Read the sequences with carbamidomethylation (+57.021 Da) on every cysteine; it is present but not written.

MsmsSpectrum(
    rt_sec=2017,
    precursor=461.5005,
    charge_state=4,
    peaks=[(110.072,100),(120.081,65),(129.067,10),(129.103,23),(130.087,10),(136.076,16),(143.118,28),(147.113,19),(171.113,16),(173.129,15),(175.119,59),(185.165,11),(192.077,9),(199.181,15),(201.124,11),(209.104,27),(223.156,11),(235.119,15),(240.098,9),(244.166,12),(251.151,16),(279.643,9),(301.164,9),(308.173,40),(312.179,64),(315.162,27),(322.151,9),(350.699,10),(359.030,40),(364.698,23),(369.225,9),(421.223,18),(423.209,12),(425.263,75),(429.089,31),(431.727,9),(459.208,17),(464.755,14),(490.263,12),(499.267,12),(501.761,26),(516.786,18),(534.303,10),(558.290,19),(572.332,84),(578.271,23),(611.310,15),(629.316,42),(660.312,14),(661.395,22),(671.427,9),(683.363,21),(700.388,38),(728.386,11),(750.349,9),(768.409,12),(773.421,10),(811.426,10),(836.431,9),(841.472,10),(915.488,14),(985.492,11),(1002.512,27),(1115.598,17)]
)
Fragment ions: y1 175.119, y2 312.179, y3 425.263, y4 572.332, y5 700.388, y5²⁺ 350.699, y7 915.488, y8 1002.512, y8²⁺ 501.761, y9 1115.598, y13²⁺ 768.409, y14³⁺ 558.290, b2 171.113, b3 308.173, b6 629.316, b6²⁺ 315.162, b7 728.386, b7²⁺ 364.698, b8 841.472, b9²⁺ 464.755, y5-NH3 683.363, y6-NH3 811.426, y8-NH3 985.492, b6-H2O 611.310, b10-H2O²⁺ 499.267, a2 143.118, LS-CO internal 173.129, LS internal 201.124, AH internal 209.104, LH-CO internal 223.156, HP internal 235.119, LH internal 251.151, HPS internal 322.151, PSHV internal 421.223, HPSH internal 459.208, PSHVL internal 534.303, Imm-H 110.072, Imm-F 120.081
Peptide: VAHPSHVLSSQQFLHR
Reliability: firm
Chemical formula: C82H127N27O22
Monoisotopic mass: 1841.9649 Da
Precursor mass error: +4.3 ppm
Matched intensity: 73%
Bond coverage: 11 of 15
Protein's organism: Homo sapiens
Neutral mass: 1841.973 Da

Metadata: The sample material stems from Homo sapiens. The proteins underwent trypsin digestion. Method used for fragmentation: HCD.